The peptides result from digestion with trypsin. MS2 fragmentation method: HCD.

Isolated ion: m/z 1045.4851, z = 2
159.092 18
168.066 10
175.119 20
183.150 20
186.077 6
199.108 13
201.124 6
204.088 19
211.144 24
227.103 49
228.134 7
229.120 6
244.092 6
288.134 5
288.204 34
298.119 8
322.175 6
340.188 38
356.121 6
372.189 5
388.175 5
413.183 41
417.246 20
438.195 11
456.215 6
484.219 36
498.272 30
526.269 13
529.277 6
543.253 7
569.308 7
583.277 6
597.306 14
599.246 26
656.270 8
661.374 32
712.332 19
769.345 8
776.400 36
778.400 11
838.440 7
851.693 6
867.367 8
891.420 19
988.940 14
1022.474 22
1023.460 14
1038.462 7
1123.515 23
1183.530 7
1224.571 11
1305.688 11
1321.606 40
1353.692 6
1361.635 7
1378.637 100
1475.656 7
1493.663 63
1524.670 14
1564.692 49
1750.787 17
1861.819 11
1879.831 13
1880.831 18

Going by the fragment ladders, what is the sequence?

Neutral mass 2088.956 Da (precursor m/z 1045.4851, 2+).

y series from the C-terminal end, starting value H2O + H+ (19.018):
y1 175.119: +156.101 = R
y2 288.204: +113.085 = L/I
y3 417.246: +129.042 = E
y5 661.374: +244.128 = perhaps F + P, or L/I + M (order unknown)
y6 776.400: +115.026 = D
y7 891.420: +115.020 = D
y8 1022.474: +131.054 = M
y9 1123.515: +101.041 = T
y10 1224.571: +101.056 = T
y11 1321.606: +97.035 = P
y12 1378.637: +57.031 = G
y13 1493.663: +115.026 = D
y14 1564.692: +71.029 = A
y15 1750.787: +186.095 = W
y16 1879.831: +129.044 = E
The whole peptide (MH+) lies 210.13 above the last y ion, matching perhaps L/I + P (order unknown)

The b series goes from the N-terminus, and its starting value is a proton (1.007):
b2 211.144: +210.137 = perhaps L/I + P (order unknown)
b3 340.188: +129.044 = E
b4 526.269: +186.081 = W
b5 597.306: +71.037 = A
b6 712.332: +115.026 = D
b7 769.345: +57.013 = G

These steps get as far as [210.137 Da]EWADGPTTMDD[244.128 Da]ELR, leaving the gaps open. Any L could be I.

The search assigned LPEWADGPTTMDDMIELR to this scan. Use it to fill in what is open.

210.137 Da is LP, whose residues add up to 210.137.
244.128 Da is MI, whose residues add up to 244.125.
Its calculated mass is 2088.950 Da, and the precursor gives 2088.956.

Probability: 0.99
Assigned peaks:
175.119,y(1)
288.204,y(2)
417.246,y(3)
661.374,y(5)
776.400,y(6)
891.420,y(7)
1022.474,y(8)
1123.515,y(9)
1224.571,y(10)
1321.606,y(11)
1378.637,y(12)
1493.663,y(13)
1564.692,y(14)
1750.787,y(15)
1879.831,y(16)
988.940,y(17)++
211.144,b(2)
340.188,b(3)
526.269,b(4)
597.306,b(5)
712.332,b(6)
769.345,b(7)
1475.656,y(13)-H2O
867.367,y(15)-NH3++
1861.819,y(16)-H2O
322.175,b(3)-H2O
183.150,a(2)
498.272,a(4)
569.308,a(5)
199.108,internal PT
227.103,internal PE
244.092,internal ADG
413.183,internal PEW
484.219,internal PEWA
599.246,internal PEWAD
656.270,internal PEWADG
159.092,W immonium
1880.831,y(16) M+1